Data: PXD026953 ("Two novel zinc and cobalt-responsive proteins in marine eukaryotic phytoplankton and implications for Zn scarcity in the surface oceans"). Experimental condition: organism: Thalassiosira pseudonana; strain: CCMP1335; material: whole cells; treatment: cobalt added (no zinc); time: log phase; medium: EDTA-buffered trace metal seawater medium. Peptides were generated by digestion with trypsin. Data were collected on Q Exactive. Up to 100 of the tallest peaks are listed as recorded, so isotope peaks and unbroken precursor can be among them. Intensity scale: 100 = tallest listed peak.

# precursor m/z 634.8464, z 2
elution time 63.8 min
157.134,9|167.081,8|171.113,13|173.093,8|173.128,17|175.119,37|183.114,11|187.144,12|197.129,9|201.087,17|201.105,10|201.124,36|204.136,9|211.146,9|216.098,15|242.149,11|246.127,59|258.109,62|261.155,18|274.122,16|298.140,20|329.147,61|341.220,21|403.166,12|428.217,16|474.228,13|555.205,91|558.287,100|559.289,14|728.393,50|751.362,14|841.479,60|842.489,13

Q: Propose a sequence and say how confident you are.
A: GAEAVIGLPAENK, 0.99

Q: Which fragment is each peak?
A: 171.113 = AV internal, 173.093 = AE-CO internal, 201.087 = AE internal, 211.146 = LP internal, 258.109 = b(3), 261.155 = y(2), 298.140 = PAE internal, 329.147 = b(4), 341.220 = AVIG internal, 428.217 = b(5), 558.287 = y(5), 559.289 = y(5) M+1, 728.393 = y(7), 841.479 = y(8), 842.489 = y(8) M+1

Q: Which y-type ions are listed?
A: y2, y5, y7 and y8.

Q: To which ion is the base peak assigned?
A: Ion y(5) is the peak at m/z 558.287: the last 5 residues (PAENK), charge 1+.

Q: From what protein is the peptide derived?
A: DOMON domain-containing protein (THAPSDRAFT_2641, B8BUY3, Thalassiosira pseudonana), residues 77 to 89.